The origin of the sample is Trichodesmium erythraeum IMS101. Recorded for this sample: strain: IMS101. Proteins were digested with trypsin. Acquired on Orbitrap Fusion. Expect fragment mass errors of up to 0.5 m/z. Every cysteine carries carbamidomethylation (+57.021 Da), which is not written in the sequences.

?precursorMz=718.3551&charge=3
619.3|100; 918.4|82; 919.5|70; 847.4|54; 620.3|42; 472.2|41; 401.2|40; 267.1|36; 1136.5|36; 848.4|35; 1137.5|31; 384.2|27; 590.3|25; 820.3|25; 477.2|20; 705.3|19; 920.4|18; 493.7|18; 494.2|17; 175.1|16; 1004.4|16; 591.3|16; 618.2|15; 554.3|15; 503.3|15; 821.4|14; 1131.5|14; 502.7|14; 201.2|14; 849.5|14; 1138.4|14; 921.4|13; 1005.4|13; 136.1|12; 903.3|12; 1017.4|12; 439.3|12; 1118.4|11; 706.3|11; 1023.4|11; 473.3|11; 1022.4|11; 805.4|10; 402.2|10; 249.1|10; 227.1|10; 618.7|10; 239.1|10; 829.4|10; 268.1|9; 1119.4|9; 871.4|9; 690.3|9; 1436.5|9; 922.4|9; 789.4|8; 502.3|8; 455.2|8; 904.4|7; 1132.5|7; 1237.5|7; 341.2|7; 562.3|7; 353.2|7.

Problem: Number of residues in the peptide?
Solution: Length: 19 residues.

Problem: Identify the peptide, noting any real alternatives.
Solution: HEPLLDDTTNVAEVFAPER
Assignment confidence: 99%

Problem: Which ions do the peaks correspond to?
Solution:
175.1 y1
201.2 y3^2
239.1 a2 or b4^2
249.1 b2-18
267.1 b2
353.2 b6^2
384.2 y3-17
401.2 y3
402.2 y3 isotope
455.2 y4-17
472.2 y4
473.3 y4 isotope
477.2 b4
502.7 b9-18^2
562.3 a5
590.3 b5
618.2 b11^2
619.3 y5
620.3 y5 isotope
705.3 b6
706.3 b6 isotope
820.3 b7
821.4 b7 isotope
829.4 y7-18
847.4 y7
848.4 y7 isotope
903.3 b8-18
904.4 b8-18 isotope
918.4 y8
1017.4 y9
1022.4 b9
1131.5 y10
1132.5 y10 isotope
1136.5 b10
1137.5 b10 isotope

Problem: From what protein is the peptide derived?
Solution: glycerophosphodiester phosphodiesterase (Tery_2777, Q110W5), residues 230 to 248.

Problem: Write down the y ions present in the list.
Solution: y1, y3, y4, y5, y7, y8, y9 and y10.

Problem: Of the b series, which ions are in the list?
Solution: b2, b4, b5, b6, b7, b9, b10 and b11.